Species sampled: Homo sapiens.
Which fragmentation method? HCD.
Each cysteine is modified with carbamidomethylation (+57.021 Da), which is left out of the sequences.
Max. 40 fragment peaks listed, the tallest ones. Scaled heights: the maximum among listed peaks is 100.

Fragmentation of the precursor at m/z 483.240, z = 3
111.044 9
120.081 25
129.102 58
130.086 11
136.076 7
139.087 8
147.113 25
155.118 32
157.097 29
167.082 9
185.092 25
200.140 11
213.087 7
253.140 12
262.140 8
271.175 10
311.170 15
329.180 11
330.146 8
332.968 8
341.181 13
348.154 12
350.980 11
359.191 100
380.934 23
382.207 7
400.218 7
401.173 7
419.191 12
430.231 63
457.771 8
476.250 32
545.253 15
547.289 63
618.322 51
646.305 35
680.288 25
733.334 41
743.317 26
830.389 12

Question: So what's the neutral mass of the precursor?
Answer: M = (m/z − 1.00728) × 3 = 1446.698 Da.

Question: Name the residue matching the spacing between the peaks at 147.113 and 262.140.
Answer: The separation is 115.027, consistent with aspartate (D) at residue mass 115.027.

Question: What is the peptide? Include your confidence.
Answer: {"KAEFAAPSTDAPDK": "confident, 99%"}

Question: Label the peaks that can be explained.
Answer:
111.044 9 unknown
120.081 25 Imm-F
129.102 58 y1-H2O
130.086 11 y1-NH3
136.076 7 unknown
139.087 8 unknown
147.113 25 y1
155.118 32 unknown
157.097 29 int(PS-CO)
167.082 9 int(PS-H2O)
185.092 25 int(PS)
200.140 11 b2
213.087 7 int(PD)
253.140 12 unknown
262.140 8 y2
271.175 10 unknown
311.170 15 b3-H2O
329.180 11 b3
330.146 8 int(AEF-H2O)
332.968 8 unknown
341.181 13 y3-H2O
348.154 12 int(AEF)
350.980 11 unknown
359.191 100 y3
380.934 23 unknown
382.207 7 unknown
400.218 7 unknown
401.173 7 unknown
419.191 12 int(AEFA)
430.231 63 y4
457.771 8 unknown
476.250 32 b4
545.253 15 y5
547.289 63 b5
618.322 51 b6
646.305 35 y6
680.288 25 unknown
733.334 41 y7
743.317 26 unknown
830.389 12 y8

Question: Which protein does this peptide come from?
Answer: Exosome complex component RRP43 (EXOSC8, Q96B26), residues 63 to 76.

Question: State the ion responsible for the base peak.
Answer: At m/z 359.191: y3, corresponding to the last 3 residues (PDK), charge 1+.

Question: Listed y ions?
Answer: y1, y2, y3, y4, y5, y6, y7 and y8.